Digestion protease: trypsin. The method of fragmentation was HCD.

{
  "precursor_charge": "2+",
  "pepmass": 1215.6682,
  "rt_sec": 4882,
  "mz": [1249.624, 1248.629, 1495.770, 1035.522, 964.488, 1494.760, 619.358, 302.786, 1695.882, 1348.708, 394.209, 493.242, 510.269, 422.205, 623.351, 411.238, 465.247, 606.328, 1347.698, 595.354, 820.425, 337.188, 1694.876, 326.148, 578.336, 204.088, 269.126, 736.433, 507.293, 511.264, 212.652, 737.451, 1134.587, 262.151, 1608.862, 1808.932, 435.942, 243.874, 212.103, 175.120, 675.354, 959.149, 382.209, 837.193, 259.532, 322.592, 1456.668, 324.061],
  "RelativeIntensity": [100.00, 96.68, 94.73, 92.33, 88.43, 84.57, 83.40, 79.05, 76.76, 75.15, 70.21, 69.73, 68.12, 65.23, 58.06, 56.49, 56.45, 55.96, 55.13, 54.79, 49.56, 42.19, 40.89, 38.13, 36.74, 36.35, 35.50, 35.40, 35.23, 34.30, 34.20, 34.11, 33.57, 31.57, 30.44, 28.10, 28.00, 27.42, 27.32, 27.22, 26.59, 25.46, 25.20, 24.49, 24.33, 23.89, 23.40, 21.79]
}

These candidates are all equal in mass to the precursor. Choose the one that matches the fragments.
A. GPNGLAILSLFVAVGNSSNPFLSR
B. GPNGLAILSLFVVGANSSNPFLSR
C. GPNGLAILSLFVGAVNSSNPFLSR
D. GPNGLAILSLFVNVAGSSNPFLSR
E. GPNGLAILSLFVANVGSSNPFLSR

Candidate D, GPNGLAILSLFVNVAGSSNPFLSR.

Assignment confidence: near certain
Ion assignments: 175.120 y1 | 262.151 y2 | 619.358 y5 | 820.425 y7 | 964.488 y9 | 1035.522 y10 | 1134.587 y11 | 1248.629 y12 | 1347.698 y13 | 1494.760 y14 | 1694.876 y16 | 269.126 b3 | 326.148 b4 | 510.269 b6 | 623.351 b7 | 736.433 b8 | 422.205 b5-NH3 | 493.242 b6-NH3 | 606.328 b7-NH3 | 595.354 a7 | 212.103 int. PN | 382.209 int. PNGL | 1249.624 y12 13C | 1348.708 y13 13C | 1495.770 y14 13C | 1695.882 y16 13C